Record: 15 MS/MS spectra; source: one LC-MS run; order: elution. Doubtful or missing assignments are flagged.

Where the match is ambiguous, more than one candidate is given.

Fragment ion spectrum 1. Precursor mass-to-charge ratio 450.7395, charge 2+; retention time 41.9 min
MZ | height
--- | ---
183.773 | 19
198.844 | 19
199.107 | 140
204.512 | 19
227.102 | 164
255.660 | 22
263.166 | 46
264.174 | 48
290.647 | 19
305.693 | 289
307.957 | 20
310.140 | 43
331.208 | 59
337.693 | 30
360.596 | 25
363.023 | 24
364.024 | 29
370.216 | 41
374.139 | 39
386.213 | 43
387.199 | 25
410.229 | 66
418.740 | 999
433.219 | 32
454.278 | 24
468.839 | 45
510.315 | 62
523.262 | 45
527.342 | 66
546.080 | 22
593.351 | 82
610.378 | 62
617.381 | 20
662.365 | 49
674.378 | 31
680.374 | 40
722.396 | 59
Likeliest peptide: no peptide assigned

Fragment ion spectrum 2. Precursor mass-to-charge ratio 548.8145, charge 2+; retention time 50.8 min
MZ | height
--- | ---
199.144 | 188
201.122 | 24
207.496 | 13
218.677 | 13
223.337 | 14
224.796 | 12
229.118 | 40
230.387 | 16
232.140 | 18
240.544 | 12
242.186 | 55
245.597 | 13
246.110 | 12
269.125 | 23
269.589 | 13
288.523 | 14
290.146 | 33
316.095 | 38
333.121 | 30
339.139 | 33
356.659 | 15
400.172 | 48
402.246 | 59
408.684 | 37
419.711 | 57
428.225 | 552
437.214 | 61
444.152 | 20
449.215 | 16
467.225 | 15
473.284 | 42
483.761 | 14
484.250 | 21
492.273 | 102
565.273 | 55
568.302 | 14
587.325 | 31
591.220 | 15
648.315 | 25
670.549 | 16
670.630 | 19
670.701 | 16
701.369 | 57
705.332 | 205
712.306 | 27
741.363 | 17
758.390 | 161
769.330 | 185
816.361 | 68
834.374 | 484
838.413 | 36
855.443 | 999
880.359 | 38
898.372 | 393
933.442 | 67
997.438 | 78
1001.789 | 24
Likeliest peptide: IKPGNNAGLGR (99%)
Assignments: y2 = 232.140, y4 = 402.246, y5 = 473.284, y6 = 587.325, y7 = 701.369, y8 = 758.390, y9 = 855.443, y9++ = 428.225, y10++ = 492.273, b2 = 242.186, y8-NH3 = 741.363, y9-NH3 = 838.413, y9-NH3++ = 419.711, y10-NH3++ = 483.761, internal-PGN = 269.125

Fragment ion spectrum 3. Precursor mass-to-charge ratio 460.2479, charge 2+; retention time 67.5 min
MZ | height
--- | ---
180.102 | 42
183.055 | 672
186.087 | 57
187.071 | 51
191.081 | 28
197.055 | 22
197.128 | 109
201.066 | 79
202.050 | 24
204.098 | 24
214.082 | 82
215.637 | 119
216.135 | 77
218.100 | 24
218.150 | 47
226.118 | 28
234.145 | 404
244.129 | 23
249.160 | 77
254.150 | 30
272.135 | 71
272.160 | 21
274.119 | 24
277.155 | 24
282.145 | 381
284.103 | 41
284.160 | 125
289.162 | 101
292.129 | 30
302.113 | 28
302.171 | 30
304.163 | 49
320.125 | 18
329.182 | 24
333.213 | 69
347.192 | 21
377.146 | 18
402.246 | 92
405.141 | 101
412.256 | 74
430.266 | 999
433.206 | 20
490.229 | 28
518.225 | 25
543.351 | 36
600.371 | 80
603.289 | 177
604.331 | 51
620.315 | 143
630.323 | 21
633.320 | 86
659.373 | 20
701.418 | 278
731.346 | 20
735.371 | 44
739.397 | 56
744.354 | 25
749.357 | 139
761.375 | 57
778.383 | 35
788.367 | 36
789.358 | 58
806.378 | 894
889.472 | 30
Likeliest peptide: W(+31.99)TGIPVSK (90%)
Assignments: y2 = 234.145, y3 = 333.213, y4 = 430.266, y4++ = 215.637, y5 = 543.351, y6 = 600.371, y7 = 701.418, b2 = 320.125, b3 = 377.146, b4 = 490.229, y2-H2O = 216.135, y4-H2O = 412.256, b2-H2O = 302.113, a1 = 191.081, a2 = 292.129, internal-TGI-H2O = 254.150, internal-TGI = 272.160, internal-PVS = 284.160

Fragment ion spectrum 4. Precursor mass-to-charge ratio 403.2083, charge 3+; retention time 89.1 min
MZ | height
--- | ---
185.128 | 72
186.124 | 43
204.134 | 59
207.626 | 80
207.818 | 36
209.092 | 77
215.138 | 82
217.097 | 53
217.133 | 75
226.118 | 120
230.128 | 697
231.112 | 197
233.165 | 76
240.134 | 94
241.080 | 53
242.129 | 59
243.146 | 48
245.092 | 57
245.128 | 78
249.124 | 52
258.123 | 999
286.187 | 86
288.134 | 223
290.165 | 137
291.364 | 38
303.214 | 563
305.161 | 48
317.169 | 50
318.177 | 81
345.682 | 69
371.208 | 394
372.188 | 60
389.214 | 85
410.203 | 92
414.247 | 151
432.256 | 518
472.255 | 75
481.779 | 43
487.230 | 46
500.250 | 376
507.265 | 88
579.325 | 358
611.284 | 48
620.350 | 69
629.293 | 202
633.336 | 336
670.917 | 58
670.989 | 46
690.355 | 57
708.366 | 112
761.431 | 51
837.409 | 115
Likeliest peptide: QFIEE(-18.01)FEKR (65%) / QFIE(-18.01)EFEKR (25%)
Localization is not certain.
Assignments (first sequence): y2 = 303.214, y3 = 432.256, y4 = 579.325, y4++ = 290.165, y5 = 690.355, y5++ = 345.682, y6++ = 410.203, b3 = 389.214, b5 = 629.293, y2-NH3 = 286.187, y3-H2O = 414.247, y3-H2O++ = 207.626, b2-H2O = 258.123, b3-H2O = 371.208, b3-NH3 = 372.188, b4-H2O = 500.250, b5-H2O = 611.284, internal-EE(-18.01) = 241.080

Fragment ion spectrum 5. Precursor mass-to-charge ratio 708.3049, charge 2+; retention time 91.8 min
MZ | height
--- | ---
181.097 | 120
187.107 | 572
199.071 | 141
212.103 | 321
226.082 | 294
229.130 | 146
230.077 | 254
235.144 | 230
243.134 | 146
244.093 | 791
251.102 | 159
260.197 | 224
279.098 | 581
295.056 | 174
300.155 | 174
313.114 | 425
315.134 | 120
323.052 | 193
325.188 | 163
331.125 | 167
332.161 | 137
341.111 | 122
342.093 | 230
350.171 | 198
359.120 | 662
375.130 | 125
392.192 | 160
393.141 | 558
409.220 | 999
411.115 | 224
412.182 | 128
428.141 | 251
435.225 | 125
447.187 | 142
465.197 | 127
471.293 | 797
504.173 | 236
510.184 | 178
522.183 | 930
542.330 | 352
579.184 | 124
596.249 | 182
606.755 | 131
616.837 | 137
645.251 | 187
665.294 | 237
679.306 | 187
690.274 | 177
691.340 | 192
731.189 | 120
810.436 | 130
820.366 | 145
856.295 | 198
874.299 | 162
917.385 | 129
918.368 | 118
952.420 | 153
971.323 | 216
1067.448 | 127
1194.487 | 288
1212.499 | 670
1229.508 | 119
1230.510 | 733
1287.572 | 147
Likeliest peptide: SVYDNEIAPNLK + an iron(III) ion in place of three protons (+52.911 Da) (site open) (40%)
Assignments: y2 = 260.197, y4 = 471.293, y5 = 542.330, y10 = 1229.508, b2 = 187.107, b3 = 350.171, b3-H2O = 332.161

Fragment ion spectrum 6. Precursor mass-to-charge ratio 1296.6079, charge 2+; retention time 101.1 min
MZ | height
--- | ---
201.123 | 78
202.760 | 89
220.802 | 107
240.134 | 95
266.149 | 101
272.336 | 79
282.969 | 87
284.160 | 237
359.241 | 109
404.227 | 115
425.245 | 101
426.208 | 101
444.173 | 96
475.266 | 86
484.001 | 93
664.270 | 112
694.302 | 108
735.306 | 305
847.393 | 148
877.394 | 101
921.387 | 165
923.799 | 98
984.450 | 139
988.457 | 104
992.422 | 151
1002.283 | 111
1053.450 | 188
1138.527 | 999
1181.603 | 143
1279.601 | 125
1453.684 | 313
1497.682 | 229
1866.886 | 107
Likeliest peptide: LSTVSYGEEKPFDPGHNEEAWAK at M+1 (90%)
Assignments: y3 = 404.227, y4 = 475.266, y7 = 847.393, y8 = 984.450, y10 = 1138.527, y13 = 1497.682, b2 = 201.123, b13 = 1453.684, b3-H2O = 284.160, internal-NEEA = 444.173, internal-PGHNEE = 664.270

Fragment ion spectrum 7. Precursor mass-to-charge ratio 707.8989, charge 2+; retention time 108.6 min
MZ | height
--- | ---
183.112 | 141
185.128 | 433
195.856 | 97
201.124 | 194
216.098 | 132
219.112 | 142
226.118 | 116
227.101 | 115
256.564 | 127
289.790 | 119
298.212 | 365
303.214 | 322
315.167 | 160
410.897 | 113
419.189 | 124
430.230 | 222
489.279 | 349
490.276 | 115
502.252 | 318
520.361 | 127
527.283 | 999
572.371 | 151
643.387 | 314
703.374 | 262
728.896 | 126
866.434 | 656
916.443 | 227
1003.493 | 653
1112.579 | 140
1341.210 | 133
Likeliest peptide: IALLHYVDGEKR at M+1 (99%)
Assignments: y2 = 303.214, y4 = 489.279, y6 = 703.374, y7 = 866.434, y8 = 1003.493, y8++ = 502.252, b2 = 185.128, b3 = 298.212, internal-GEK = 315.167

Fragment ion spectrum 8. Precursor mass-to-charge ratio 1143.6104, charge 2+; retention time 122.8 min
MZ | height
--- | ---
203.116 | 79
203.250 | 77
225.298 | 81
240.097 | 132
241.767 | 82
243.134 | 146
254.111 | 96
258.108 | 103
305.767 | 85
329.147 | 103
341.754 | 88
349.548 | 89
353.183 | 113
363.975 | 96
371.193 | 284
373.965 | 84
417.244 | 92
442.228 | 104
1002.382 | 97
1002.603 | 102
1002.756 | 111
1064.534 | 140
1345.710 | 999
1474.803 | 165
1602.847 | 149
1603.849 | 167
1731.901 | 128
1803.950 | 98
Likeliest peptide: IEQLAQEKPAIYNQLEEIR at M+1 (90%)
Assignments: y3 = 417.244, y8 = 1064.534, y11 = 1345.710, y13 = 1602.847, b2 = 243.134, b3 = 371.193, b3-H2O = 353.183, internal-EQ-H2O = 240.097, internal-EQ = 258.108, internal-AQE = 329.147, internal-EQLA = 442.228, y13 iso1 = 1603.849

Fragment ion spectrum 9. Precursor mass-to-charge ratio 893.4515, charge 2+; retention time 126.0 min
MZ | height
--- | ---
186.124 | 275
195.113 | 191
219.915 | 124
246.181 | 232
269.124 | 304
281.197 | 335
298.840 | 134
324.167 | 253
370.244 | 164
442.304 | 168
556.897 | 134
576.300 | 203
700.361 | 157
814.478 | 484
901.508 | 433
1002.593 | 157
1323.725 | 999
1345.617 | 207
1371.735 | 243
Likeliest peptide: GKLAAAFGSYGWSGEGVK at M+1 (60%)
Assignments: y2 = 246.181, y6 = 576.300, b2 = 186.124, b4 = 370.244, b3-H2O = 281.197

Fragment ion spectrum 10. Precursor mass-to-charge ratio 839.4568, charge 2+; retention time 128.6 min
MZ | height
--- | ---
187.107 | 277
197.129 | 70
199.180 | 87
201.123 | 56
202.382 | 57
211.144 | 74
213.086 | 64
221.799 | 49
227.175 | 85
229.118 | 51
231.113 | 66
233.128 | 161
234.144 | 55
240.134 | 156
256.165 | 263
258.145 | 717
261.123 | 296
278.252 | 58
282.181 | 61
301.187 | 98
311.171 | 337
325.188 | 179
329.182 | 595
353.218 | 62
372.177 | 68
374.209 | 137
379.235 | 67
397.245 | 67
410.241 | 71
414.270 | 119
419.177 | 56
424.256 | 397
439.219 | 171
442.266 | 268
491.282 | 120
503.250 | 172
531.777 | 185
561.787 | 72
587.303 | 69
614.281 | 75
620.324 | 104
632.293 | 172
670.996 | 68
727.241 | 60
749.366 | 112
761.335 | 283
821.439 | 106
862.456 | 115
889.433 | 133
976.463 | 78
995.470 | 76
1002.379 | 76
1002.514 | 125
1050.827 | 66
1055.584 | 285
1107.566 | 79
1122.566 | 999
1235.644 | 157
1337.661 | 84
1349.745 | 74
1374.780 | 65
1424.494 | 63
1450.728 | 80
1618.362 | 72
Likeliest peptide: SVAALIPYIEEEKSK at M+1 (99%)
Assignments: y2 = 234.144, y4 = 491.282, y5 = 620.324, y6 = 749.366, y7 = 862.456, y9 = 1122.566, y9++ = 561.787, y10 = 1235.644, b2 = 187.107, b3 = 258.145, b4 = 329.182, b5 = 442.266, b3-H2O = 240.134, b4-H2O = 311.171, b5-H2O = 424.256, a4 = 301.187, a5 = 414.270, internal-LI-CO = 199.180, internal-IP = 211.144, internal-LI = 227.175, internal-PY-CO = 233.128, internal-AAL = 256.165, internal-PY = 261.123, internal-IEE = 372.177, internal-IPY = 374.209, internal-PYIE = 503.250, internal-PYIEE = 632.293, internal-PYIEEE = 761.335

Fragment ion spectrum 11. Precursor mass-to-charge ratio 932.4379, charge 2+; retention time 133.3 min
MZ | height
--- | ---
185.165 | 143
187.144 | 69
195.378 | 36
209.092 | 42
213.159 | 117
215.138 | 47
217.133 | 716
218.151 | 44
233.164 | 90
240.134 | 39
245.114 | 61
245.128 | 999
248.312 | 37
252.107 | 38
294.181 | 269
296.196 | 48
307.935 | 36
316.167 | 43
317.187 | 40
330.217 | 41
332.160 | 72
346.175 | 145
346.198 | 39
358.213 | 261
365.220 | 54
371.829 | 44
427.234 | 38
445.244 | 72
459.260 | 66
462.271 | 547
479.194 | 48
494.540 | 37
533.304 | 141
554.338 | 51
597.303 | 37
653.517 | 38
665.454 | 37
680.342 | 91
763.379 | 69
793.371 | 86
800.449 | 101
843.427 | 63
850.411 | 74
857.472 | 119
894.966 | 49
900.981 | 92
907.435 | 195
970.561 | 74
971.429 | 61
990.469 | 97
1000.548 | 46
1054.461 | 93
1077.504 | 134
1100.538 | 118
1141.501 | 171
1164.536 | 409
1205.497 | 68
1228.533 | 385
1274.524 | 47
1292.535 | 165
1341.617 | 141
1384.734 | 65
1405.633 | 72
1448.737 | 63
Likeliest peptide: LTPFISSM(+31.99)GSMM(+15.99)APAFK (75%) / LTPFISSMGSM(+31.99)M(+15.99)APAFK (10%)
Localization is not certain.
Assignments (first sequence): y2 = 294.181, y3 = 365.220, y4 = 462.271, y5 = 533.304, y6 = 680.342, y11 = 1205.497, y12 = 1292.535, b2 = 215.138, b4 = 459.260, y4-NH3 = 445.244, y11-CH4SO = 1141.501, y12-CH4SO = 1228.533, y12-H2O = 1274.524, y13-CH4SO = 1341.617, b5-H2O = 554.338, a2 = 187.144, internal-APA = 240.134, internal-PAF = 316.167, internal-TPF = 346.175, internal-PFI = 358.213

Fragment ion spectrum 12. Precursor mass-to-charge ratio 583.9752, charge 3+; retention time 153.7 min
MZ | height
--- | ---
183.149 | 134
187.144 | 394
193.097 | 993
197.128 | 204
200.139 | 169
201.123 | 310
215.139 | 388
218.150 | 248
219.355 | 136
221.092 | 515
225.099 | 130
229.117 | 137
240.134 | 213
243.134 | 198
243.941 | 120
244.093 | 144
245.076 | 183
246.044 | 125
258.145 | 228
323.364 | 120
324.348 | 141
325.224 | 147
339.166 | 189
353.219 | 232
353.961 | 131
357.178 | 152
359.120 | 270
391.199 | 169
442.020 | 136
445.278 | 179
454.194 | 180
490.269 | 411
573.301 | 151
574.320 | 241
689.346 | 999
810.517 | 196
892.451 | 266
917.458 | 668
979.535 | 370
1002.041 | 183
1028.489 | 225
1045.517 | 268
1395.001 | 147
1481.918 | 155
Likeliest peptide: GYLGVTIQDIDENIAK at M+1 (99%)
Assignments: y2 = 218.150, y4 = 445.278, y5 = 574.320, y6 = 689.346, y8 = 917.458, y9 = 1045.517, b2 = 221.092, b4 = 391.199, b5 = 490.269, y2-H2O = 200.139, y2-NH3 = 201.123, y9-NH3 = 1028.489, b6-H2O = 573.301, a2 = 193.097, internal-TI-CO = 187.144, internal-TI-H2O = 197.128, internal-TI = 215.139, internal-DI = 229.117, internal-GVT-H2O = 240.134, internal-QD = 244.093, internal-DE = 245.076, internal-GVT = 258.145, internal-IQD = 357.178, internal-DEN = 359.120

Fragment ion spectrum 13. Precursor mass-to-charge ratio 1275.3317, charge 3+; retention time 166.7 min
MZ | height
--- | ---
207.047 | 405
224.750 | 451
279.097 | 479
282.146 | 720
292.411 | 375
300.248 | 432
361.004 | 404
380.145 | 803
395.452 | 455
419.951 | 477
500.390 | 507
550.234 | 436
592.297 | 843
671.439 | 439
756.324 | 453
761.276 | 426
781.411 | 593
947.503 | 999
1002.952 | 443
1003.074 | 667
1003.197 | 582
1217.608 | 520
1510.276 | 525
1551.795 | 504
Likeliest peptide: YDTLVIVPTTIGDPVISNSGIDDGIGYVPTHHNTLK at M+2 (60%)
Assignments: y8 = 947.503, y14 = 1551.795, b2 = 279.097, b3 = 380.145, b5 = 592.297

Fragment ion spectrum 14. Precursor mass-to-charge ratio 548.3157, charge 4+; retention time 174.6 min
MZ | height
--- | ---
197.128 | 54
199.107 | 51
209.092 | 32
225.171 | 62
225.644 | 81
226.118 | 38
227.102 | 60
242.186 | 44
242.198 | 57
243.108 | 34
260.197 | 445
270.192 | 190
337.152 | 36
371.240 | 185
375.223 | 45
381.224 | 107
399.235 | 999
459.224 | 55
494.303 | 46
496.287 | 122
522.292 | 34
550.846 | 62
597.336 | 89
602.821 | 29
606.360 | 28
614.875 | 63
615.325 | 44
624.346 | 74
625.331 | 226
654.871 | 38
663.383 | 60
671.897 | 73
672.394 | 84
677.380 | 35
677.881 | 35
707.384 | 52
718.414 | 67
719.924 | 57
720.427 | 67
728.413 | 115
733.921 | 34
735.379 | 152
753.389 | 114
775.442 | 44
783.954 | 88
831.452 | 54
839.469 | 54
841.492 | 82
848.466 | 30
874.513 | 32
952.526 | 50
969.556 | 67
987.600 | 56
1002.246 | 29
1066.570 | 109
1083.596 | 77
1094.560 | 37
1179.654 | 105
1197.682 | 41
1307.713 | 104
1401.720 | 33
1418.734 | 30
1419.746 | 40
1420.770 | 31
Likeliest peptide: none found

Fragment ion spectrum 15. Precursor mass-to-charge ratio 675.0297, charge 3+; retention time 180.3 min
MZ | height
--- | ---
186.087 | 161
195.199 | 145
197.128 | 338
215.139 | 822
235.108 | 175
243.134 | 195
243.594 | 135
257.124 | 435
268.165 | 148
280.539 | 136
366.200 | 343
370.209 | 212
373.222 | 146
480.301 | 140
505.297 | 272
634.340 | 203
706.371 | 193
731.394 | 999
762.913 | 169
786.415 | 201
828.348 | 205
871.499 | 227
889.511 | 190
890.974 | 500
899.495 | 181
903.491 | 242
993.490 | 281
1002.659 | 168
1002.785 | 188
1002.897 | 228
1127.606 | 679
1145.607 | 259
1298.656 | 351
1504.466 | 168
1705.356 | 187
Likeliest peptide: ELAGQLIGLLDFPEGTVTK and a sodium ion in place of a proton (+21.982 Da), position not fixed by the fragments (40%)
Assignments: y5 = 505.297, y6 = 634.340, y7 = 731.394, y7++ = 366.200, y12 = 1298.656, y13++ = 706.371, y14++ = 762.913, y17++ = 890.974, b2 = 243.134, b11 = 1145.607, b11-H2O = 1127.606, a2 = 215.139, internal-GQ = 186.087, internal-AGQ = 257.124, internal-LAGQ = 370.209

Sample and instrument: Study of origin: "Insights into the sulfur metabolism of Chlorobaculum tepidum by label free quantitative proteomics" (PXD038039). The biological material was derived from Chlorobaculum tepidum TLS. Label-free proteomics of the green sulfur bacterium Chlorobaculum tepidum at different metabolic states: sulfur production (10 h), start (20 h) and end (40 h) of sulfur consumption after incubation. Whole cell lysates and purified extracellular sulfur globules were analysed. Experimental condition: material: whole cell lysate; time: 40 hours post incubation. The proteins had been digested by trypsin. Frag. method: HCD.